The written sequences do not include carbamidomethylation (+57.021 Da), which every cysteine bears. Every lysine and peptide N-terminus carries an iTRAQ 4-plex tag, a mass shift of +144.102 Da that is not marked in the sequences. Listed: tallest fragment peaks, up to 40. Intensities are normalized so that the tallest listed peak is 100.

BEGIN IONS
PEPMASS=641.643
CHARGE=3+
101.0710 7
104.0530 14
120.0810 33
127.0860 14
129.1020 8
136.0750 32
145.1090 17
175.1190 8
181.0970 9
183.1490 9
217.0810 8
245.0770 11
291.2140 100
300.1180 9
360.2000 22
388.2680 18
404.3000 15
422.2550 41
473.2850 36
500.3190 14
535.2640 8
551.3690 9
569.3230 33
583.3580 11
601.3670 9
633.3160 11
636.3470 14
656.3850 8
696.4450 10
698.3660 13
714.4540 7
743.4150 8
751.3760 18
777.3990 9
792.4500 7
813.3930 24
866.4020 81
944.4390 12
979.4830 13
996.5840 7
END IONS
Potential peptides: {"SQLYDDLMDEFMK": "confident, 99%"}
Mods: only the fixed ones; Calculated monoisotopic mass: 1921.9045 Da; Intensity explained: 72%; Bond coverage: 11 of 12; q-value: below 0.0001; From protein: NAD-dependent malic enzyme, mitochondrial (Me2, Q99KE1); Precursor neutral mass: 1921.907 Da; Order not fixed by the main ion series: S1-Q2
Labelled peaks:
291.2140 y1
866.4020 b6
422.2550 y2
473.2850 b3
569.3230 y3
120.0810 imm. F
136.0750 imm. Y
813.3930 y5
360.2000 b2
751.3760 b5
145.1090 cleaved tag
104.0530 imm. M
636.3470 b4
698.3660 y4
979.4830 b7
944.4390 y6
245.0770 int DE
217.0810 int DE-CO
101.0710 imm. Q

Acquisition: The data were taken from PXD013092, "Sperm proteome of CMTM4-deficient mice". organism=Mus musculus. Proteolytic enzyme: trypsin. The instrument in this experiment was Q Exactive.